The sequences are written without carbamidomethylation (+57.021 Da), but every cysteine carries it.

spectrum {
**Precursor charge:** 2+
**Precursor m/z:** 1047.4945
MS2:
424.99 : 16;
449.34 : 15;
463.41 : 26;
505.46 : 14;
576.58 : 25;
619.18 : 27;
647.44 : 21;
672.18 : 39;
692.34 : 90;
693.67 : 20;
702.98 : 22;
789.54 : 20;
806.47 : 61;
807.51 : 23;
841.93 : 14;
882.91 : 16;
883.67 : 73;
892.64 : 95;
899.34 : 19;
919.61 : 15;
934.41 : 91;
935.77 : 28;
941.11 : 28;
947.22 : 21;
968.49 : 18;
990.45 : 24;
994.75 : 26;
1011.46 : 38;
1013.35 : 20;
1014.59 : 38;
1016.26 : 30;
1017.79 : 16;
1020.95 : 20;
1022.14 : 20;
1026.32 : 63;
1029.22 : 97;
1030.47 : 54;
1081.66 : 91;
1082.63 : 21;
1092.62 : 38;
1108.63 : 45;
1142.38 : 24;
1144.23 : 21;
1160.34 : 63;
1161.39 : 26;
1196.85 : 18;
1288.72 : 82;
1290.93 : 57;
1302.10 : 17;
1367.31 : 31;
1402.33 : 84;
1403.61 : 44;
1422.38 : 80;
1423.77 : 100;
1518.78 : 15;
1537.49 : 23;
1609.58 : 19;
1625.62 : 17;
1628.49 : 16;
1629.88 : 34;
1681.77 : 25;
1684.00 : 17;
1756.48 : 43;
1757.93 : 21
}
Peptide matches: {"VLVTGSDPEDFGANPQEYR": "99%"}
Modified residues: none | Monoisotopic mass: 2092.9702 Da | Mass error: +2.0 ppm | Matched intensity: 39% | Backbone bonds with an ion: 8 of 18 | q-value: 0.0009 | Precursor neutral mass: 2092.974 Da | Residues the ladder does not order: V1-T4, G5-S6, P8-D10, G12-A13, P15-E17, Y18-R19
Peak labels: 1081.66 = y9, 934.41 = y8, 692.34 = y5, 1402.33 = b14, 1288.72 = b13, 1422.38 = y12, 1160.34 = b11, 806.47 = y6, 1756.48 = b17, 672.18 = b7, 1161.39 = b11 M+1, 1681.77 = y15, 1142.38 = b11-H2O, 1537.49 = y13, 807.51 = y6 M+1, 1082.63 = y9 M+1, 1013.35 = b10, 1609.58 = b16-H2O, 882.91 = y16-H2O^2+

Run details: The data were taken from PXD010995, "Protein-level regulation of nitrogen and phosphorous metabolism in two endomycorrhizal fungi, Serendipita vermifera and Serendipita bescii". The sample derives from Serendipita vermifera MAFF 305830. The study characterises how two endomycorrhizal Serendipitaceae fungi, Serendipita vermifera and Serendipita bescii, respond at the protein level to nitrogen or phosphorus starvation in vitro. Each fungus was grown in control, nitrogen-starved and phosphorus-starved conditions in biological triplicate, and the culture supernatant proteome was profiled, mostly with duplicate injections. The digesting enzyme was trypsin. Fragments were measured at unit resolution, so match them within 0.5 m/z.